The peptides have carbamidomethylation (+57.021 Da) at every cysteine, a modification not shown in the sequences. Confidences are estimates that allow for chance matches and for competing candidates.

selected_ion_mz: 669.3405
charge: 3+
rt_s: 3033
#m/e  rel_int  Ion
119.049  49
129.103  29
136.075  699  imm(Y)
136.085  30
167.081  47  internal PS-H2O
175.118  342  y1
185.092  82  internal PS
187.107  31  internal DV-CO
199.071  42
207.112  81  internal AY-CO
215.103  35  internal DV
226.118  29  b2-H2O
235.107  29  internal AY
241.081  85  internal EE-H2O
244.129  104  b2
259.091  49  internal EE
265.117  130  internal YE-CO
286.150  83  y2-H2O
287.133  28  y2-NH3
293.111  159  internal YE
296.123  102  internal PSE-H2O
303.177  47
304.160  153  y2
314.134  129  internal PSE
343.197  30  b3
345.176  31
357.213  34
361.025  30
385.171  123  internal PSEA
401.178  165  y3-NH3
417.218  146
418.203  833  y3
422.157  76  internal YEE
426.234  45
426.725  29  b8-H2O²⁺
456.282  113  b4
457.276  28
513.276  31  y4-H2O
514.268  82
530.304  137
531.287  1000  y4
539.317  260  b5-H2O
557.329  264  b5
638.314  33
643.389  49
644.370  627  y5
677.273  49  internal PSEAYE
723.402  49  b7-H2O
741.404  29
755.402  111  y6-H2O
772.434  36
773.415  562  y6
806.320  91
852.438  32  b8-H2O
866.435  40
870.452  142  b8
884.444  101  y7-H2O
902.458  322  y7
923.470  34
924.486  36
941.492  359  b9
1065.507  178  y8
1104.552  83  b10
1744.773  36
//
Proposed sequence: KDVLTPSEAYEELLNQ[Deamidated]R (prob. 80%); or KDVLTPSEAYEELLN[Deamidated]QR (prob. 15%)
The doubt is over which residue is modified.
Organism: Homo sapiens

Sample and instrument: The biological source of the sample is Homo sapiens. Protease: trypsin. Fragmentation: HCD.